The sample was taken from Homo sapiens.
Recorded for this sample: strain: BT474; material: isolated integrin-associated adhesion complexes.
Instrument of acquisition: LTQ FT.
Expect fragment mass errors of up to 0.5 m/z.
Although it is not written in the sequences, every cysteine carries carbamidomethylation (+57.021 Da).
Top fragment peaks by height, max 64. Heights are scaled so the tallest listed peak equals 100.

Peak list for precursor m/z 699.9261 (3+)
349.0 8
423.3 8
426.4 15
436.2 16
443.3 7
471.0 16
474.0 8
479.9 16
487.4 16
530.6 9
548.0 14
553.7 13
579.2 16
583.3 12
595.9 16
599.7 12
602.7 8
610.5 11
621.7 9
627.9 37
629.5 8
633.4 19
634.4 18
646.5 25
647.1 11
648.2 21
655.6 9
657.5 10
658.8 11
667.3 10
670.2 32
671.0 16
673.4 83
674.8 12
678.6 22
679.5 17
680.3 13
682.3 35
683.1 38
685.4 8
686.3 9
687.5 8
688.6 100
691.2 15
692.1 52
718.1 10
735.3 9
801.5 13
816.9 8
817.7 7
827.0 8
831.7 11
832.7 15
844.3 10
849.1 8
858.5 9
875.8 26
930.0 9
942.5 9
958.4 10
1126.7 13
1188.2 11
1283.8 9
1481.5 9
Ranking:
  GGHM(ox)DDGGYSM(ox)NFNM(ox)SSSR: secure, 99%
Mods: oxidation on M4, oxidation on M11 and oxidation on M15 | Monoisotopic mass: 2096.7622 Da | Explained intensity: 23% | Order taken from the database: G1-D6, Y9-S10, F13-N14, S17-R19
Annotation: 436.2 y4; 479.9 y8(2+); 553.7 y9(2+); 583.3 y5; 627.9 b12(2+); 678.6 y11(2+); 686.3 b7; 692.1 b13-18(2+); 735.3 y13(2+); 831.7 b15(2+); 844.3 y7; 875.8 b16(2+); 958.4 y8